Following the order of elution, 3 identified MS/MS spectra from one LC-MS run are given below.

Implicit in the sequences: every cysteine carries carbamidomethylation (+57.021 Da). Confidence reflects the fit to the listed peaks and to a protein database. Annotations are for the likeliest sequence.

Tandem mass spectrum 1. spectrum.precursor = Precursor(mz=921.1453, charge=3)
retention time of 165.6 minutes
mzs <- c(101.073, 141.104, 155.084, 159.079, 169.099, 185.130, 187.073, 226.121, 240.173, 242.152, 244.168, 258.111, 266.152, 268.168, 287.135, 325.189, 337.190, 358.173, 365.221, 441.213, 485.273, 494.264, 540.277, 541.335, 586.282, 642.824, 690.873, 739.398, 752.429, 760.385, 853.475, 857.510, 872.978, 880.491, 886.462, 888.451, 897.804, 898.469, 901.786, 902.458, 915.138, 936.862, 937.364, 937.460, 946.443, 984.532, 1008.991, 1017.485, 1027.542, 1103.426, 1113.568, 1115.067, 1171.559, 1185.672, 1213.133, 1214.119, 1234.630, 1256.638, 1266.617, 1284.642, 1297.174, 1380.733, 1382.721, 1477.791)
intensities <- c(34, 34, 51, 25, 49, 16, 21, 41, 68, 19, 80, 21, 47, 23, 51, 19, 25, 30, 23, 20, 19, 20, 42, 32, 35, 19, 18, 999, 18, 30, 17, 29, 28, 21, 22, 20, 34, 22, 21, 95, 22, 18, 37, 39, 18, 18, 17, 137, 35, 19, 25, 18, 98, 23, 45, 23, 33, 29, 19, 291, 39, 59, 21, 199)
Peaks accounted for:
  244.168 y2
  541.335 y5
  984.532 y9
  1380.733 y13
  690.873 y13++
  1477.791 y14
  739.398 y14++
  872.978 y17++
  187.073 b2
  258.111 b3
  760.385 b8
  946.443 b10
  1017.485 b11
  1171.559 b13
  586.282 b13++
  1284.642 b14
  642.824 b14++
  159.079 a2
  915.138 p-H2O+++
  226.121 int. APG
  242.152 int. IQ
  266.152 int. PPA
  268.168 int. PGI
  365.221 int. PGIP
  494.264 int. PPAVE
First choice: DAASSTKVDAAPGIPPAVESIQDSPLPK
Reliability: fairly high
Mass error: -1.5 ppm
Intensity explained: 66%
Order taken from the database: D1-A2, S4-V8, D9-A10, P12-G13, P16-E19, S20-D23, S24-L26, P27-K28

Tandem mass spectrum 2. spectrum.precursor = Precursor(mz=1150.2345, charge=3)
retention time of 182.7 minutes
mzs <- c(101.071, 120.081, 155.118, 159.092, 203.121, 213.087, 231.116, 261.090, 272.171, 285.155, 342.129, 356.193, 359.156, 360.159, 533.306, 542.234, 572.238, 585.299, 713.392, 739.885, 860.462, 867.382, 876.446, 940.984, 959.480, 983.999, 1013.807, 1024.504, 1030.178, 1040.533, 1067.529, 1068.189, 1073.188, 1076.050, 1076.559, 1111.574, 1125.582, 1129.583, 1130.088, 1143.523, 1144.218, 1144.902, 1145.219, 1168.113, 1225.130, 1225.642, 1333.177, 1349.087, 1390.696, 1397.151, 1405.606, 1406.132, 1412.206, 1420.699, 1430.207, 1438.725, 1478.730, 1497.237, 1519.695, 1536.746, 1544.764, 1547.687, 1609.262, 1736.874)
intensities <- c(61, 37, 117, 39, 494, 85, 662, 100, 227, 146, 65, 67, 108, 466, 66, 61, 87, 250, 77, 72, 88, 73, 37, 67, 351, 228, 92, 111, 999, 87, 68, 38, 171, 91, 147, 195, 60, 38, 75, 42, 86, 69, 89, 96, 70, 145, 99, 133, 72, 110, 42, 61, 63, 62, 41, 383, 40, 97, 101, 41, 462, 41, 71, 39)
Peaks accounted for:
  272.171 y2
  585.299 y5
  713.392 y6
  860.462 y7
  739.885 y13++
  876.446 y16++
  983.999 y18++
  1040.533 y19++
  1076.050 y20++
  1111.574 y21++
  1168.113 y22++
  1225.130 y23++
  1333.177 y25++
  1438.725 y27++
  1544.764 y29++
  1030.178 y29+++
  1073.188 y30+++
  231.116 b2
  360.159 b3
  572.238 b5
  1430.207 y27-NH3++
  203.121 a2
  1144.218 p-NH3+++
  213.087 int. PD
  261.090 int. ME
  342.129 int. EPD
  359.156 int. VGSD
  101.071 immonium Q
  120.081 immonium F
  1076.559 y20++ isotope
  1225.642 y23++ isotope
First choice: VMEPDPNSENIAAISQSSVGSDLFVFKPSEPR picked at isotope +1
Reliability: fairly high
Intensity explained: 70%
Order taken from the database: V1-M2, P4-D5, P6-N7, S8-E9, S15-Q16, S17-V19, G20-V25, P28-E30, P31-R32

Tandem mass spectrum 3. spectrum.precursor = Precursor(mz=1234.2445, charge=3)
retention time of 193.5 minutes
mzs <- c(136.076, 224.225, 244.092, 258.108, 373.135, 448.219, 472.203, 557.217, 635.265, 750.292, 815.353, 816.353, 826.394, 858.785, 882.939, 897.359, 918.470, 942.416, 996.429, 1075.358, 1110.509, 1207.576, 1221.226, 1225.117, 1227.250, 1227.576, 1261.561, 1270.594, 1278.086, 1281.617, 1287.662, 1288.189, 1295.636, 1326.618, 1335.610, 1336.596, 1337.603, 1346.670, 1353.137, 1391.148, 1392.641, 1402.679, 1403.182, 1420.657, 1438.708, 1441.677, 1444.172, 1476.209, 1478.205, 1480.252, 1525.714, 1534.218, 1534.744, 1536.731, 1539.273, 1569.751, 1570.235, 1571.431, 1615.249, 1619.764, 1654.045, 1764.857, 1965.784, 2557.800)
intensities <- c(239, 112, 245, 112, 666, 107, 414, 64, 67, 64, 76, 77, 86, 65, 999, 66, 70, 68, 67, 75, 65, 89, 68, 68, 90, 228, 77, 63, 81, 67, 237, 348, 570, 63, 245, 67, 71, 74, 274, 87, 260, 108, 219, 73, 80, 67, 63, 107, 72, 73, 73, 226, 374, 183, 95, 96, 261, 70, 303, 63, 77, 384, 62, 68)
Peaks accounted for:
  918.470 y8
  1764.857 y16
  882.939 y16++
  1295.636 y24++
  1353.137 y25++
  1402.679 y26++
  1476.209 y27++
  1615.249 y29++
  244.092 b2
  373.135 b3
  472.203 b4
  635.265 b5
  750.292 b6
  897.359 b7
  996.429 b8
  258.108 int. QE
  557.217 int. PNTED
  136.076 immonium Y
  1403.182 y26++ isotope
First choice: DQEVYDFVDPNTEDVAVPEQGNAHIGSFVSFFK
Reliability: fairly high
Mass error: +3.0 ppm
Intensity explained: 50%
Order taken from the database: D1-Q2, P10-V17, P18-I25, G26-K33

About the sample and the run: Sampled organism(s): Homo sapiens. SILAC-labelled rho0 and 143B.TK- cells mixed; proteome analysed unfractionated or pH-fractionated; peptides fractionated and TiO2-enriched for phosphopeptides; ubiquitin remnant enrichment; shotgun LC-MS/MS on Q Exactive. Recorded for this sample: material: cells; strain: 143B.TK- and its rho0 derivative (mixed); method: SILAC labelling, Q Exactive; silac mix: rho0 cells versus parental 143B.TK- cells. The sample was digested using trypsin. Fragment ions were generated by HCD.